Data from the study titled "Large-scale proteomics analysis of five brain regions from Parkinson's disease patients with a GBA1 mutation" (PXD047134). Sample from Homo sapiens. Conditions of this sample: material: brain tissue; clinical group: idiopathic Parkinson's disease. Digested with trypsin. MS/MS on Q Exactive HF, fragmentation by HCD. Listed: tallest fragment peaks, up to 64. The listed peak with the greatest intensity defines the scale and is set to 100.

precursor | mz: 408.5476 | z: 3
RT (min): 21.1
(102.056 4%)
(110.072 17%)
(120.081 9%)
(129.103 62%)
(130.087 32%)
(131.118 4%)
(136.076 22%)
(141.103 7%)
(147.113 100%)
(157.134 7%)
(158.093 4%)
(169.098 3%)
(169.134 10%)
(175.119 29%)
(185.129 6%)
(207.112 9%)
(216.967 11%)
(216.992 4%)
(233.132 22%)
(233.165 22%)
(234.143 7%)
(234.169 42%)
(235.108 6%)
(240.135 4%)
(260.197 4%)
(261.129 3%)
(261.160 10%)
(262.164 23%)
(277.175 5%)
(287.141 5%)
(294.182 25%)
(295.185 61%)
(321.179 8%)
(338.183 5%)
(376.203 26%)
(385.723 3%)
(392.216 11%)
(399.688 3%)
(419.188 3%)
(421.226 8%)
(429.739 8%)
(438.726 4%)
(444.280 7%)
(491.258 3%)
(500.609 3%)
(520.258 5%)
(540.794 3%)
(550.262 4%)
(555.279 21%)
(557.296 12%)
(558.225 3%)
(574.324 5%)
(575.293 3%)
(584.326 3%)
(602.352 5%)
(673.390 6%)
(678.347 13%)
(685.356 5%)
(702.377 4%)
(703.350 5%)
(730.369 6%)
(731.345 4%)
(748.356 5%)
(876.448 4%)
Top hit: LAYKQEEQSK (confidence 98%)
Modifications: none | Precursor error: +1.3 ppm | Matched intensity: 32% | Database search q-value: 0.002 | Protein: Phosphatidylinositol-3-phosphate phosphatase MTMR1 (MTMR1, Q13613) | Taxon: Homo sapiens | Neutral mass: 1222.621 Da
Matched peaks:
(102.056 4%) immonium E
(110.072 17%) ?
(120.081 9%) ?
(129.103 62%) y1-H2O
(130.087 32%) y1-NH3
(131.118 4%) ?
(136.076 22%) immonium Y
(141.103 7%) ?
(147.113 100%) y1
(157.134 7%) a2
(158.093 4%) ?
(169.098 3%) ?
(169.134 10%) ?
(175.119 29%) ?
(185.129 6%) b2
(207.112 9%) ?
(216.967 11%) ?
(216.992 4%) ?
(233.132 22%) ?
(233.165 22%) ?
(234.143 7%) y2
(234.169 42%) ?
(235.108 6%) ?
(240.135 4%) ?
(260.197 4%) ?
(261.129 3%) ?
(261.160 10%) ?
(262.164 23%) ?
(277.175 5%) ?
(287.141 5%) ?
(294.182 25%) ?
(295.185 61%) ?
(321.179 8%) ?
(338.183 5%) ?
(376.203 26%) ?
(385.723 3%) ?
(392.216 11%) ?
(399.688 3%) ?
(419.188 3%) ?
(421.226 8%) ?
(429.739 8%) ?
(438.726 4%) y7^2
(444.280 7%) ?
(491.258 3%) ?
(500.609 3%) ?
(520.258 5%) y8^2
(540.794 3%) ?
(550.262 4%) ?
(555.279 21%) ?
(557.296 12%) ?
(558.225 3%) ?
(574.324 5%) ?
(575.293 3%) ?
(584.326 3%) ?
(602.352 5%) ?
(673.390 6%) ?
(678.347 13%) ?
(685.356 5%) ?
(702.377 4%) ?
(703.350 5%) ?
(730.369 6%) ?
(731.345 4%) ?
(748.356 5%) y6
(876.448 4%) y7